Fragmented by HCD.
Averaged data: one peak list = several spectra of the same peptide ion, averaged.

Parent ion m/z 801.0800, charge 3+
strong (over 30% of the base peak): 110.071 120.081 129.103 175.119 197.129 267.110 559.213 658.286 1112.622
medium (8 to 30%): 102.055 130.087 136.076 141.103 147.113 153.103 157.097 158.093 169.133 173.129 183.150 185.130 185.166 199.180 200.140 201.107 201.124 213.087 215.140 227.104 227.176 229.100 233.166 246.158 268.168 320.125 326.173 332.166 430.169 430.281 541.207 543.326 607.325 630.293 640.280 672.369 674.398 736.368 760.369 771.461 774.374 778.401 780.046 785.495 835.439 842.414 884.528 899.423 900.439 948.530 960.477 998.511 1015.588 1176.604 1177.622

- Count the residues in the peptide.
  The peptide has 21 residues.

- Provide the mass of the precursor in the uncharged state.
  2400.218 Da, from (m/z − 1.00728) × 3.

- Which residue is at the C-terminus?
  R = arginine.

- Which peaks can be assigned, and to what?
  175.119 → y1
246.158 → y2
607.325 → y5
736.368 → y6
835.439 → y7
948.530 → y8
1176.604 → y10
267.110 → b2
430.169 → b3
559.213 → b4
658.286 → b5
842.414 → b7
899.423 → b8
998.511 → b9
158.093 → y1-NH3
543.326 → y5-CH4SO
672.369 → y6-CH4SO
884.528 → y8-CH4SO
1112.622 → y10-CH4SO
541.207 → b4-H2O
640.280 → b5-H2O
102.055 → a1
630.293 → a5
332.166 → int. LM(ox)A
110.071 → imm. H
136.076 → imm. Y
900.439 → b8 isotope
1177.622 → y10 isotope

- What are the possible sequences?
  EHYEVIAGVNIPMLVETLM(ox)AR (prob. 99%)

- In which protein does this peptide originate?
  PTS system mannose-specific EIIAB component (manX, P69797), residues 85 to 105.

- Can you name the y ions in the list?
  y1, y2, y5, y6, y7, y8 and y10.

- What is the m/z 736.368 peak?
  Identity of m/z 736.368: y6 - the last 6 residues (ETLMAR), charge 1+.

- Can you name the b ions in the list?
  b2, b3, b4, b5, b7, b8 and b9.